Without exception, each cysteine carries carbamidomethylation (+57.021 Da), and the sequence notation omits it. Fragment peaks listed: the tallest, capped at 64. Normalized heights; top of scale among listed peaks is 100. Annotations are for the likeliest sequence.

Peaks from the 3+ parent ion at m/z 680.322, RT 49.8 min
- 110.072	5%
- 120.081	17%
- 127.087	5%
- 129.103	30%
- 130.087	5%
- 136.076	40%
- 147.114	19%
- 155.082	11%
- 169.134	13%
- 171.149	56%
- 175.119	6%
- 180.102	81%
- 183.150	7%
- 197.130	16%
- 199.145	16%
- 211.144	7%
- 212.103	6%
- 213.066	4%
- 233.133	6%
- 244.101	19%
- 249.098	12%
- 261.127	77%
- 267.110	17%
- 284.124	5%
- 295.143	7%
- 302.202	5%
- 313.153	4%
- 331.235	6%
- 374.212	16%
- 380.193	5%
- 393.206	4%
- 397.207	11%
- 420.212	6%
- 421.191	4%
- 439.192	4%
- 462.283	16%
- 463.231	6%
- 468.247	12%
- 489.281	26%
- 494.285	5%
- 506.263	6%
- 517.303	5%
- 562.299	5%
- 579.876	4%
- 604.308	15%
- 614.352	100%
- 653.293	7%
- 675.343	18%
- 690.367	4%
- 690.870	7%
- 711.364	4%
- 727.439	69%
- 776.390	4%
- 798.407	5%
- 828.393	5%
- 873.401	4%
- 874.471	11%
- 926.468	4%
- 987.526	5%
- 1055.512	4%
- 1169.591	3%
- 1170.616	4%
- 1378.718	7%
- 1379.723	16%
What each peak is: [(175.119, "y1"), (489.281, "y5"), (604.308, "y6"), (675.343, "y7"), (776.390, "y8"), (267.110, "b2"), (380.193, "b3"), (873.401, "y9-17"), (249.098, "b2-18"), (463.231, "b4-18"), (562.299, "b5-18"), (110.072, "immonium H"), (120.081, "immonium F"), (136.076, "immonium Y")]
Shortlist:
* EHLTVFGSDYNTADGTGVR	high, 90%
Elemental formula: C87H131N25O32; Calculated mass: 2037.9392 Da; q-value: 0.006; Source protein: UDP-glucose 4-epimerase (PTTT1_LOCUS38702, A0A8J9SSP5); Organism: Phaeodactylum tricornutum; Precursor neutral mass: 2037.944 Da

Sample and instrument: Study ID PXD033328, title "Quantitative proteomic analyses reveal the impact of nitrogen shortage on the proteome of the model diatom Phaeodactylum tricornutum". The material is from Phaeodactylum tricornutum. Sample conditions: strain: Pt1 CCMP2561; material: cells; time: 7 days. Digestion of the proteins employed trypsin. Data were collected with HCD fragmentation on Q Exactive HF.